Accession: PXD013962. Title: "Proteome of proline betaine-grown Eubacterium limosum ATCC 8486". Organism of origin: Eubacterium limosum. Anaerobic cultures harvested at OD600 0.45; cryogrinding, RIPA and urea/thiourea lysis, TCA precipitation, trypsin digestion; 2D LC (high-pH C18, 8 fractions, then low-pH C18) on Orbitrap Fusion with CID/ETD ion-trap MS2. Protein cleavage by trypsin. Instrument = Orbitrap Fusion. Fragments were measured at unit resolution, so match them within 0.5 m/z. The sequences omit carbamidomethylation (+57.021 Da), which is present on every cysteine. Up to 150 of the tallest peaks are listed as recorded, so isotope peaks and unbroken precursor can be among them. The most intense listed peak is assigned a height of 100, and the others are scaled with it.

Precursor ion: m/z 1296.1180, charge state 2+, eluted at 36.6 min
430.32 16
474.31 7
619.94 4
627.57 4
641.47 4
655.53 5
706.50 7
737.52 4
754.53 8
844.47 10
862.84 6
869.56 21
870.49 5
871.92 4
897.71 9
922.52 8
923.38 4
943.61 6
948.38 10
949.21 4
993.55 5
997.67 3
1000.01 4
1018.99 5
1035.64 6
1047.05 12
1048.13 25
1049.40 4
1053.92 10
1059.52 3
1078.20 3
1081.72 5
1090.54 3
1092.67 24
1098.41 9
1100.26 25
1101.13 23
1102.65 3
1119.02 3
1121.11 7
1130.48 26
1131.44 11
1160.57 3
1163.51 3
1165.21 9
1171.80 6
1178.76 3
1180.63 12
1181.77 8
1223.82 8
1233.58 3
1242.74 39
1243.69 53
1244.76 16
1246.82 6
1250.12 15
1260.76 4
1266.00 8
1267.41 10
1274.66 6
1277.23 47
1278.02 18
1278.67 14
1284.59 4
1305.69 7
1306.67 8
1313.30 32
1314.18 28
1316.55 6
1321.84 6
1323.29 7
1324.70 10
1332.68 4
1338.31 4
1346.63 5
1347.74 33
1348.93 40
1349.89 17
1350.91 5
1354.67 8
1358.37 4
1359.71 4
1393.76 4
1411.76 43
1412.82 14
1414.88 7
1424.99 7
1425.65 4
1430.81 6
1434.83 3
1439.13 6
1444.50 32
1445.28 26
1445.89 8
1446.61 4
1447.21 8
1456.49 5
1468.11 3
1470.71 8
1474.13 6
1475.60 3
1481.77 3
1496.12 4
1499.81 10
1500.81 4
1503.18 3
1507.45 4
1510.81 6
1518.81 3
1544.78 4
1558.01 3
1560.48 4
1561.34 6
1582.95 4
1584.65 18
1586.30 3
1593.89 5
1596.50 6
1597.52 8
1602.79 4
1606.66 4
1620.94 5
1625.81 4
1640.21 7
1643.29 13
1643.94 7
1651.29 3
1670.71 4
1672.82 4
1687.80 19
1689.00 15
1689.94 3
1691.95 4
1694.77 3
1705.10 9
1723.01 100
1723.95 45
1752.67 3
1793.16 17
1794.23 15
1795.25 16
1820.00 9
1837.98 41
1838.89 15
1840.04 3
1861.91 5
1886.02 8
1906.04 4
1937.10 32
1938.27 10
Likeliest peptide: YSYQIVDPDVSTMGLTDYLPGTR (99%)
Mods: none
Calculated mass: 2590.2261 Da
Explained intensity: 31%
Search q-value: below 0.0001
Organism: Eubacterium limosum
Assigned peaks: 1723.01: y16, 1723.95: y16 13C, 1411.76: y13, 1837.98: y17, 1937.10: y18, 1092.67: y10, 869.56: b7, 430.32: y4, 1838.89: y17 13C, 1412.82: y13 13C, 1180.63: b10, 1499.81: b13, 1938.27: y18 13C, 1324.70: y12, 1820.00: y17-H2O, 1181.77: b10 13C, 922.52: y8, 754.53: b6, 1306.67: y12-H2O, 1223.82: y11, 1886.02: b17, 706.50: y6, 1035.64: y9, 1510.81: y14, 870.49: b7 13C, 655.53: b5, 737.52: b6-NH3, 1500.81: b13 13C, 1625.81: y15, 1393.76: y13-H2O, 923.38: y8 13C, 1481.77: b13-H2O